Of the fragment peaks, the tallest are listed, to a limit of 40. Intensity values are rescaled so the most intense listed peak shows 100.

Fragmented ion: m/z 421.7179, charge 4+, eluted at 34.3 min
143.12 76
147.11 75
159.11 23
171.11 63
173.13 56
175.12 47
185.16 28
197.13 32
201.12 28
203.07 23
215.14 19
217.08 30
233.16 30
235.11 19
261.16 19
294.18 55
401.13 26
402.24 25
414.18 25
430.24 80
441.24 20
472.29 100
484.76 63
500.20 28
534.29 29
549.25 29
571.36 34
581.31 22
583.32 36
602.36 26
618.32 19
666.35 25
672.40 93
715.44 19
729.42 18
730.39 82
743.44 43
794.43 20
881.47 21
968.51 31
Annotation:
- 147.11: y1
- 294.18: y2
- 666.35: y5
- 794.43: y6
- 881.47: y7
- 441.24: y7²⁺
- 968.51: y8
- 484.76: y8²⁺
- 534.29: y9²⁺
- 500.20: b5-H2O
- 159.11: a2
Call: VSDDTVVSSKDKEFK
How sure: 0.99
Other candidates: none
Chemical formula: C72H118N18O28
Theoretical neutral mass: 1682.8363 Da
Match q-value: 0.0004
Order taken from the database: V1-V6, D11-E13

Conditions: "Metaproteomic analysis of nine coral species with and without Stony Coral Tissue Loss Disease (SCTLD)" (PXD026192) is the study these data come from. Experimental condition: organism: Pseudodiploria strigosa; material: coral nubbin (tissue with skeleton). Cleavage enzyme: trypsin. What were the spectra measured on? Orbitrap Fusion Lumos.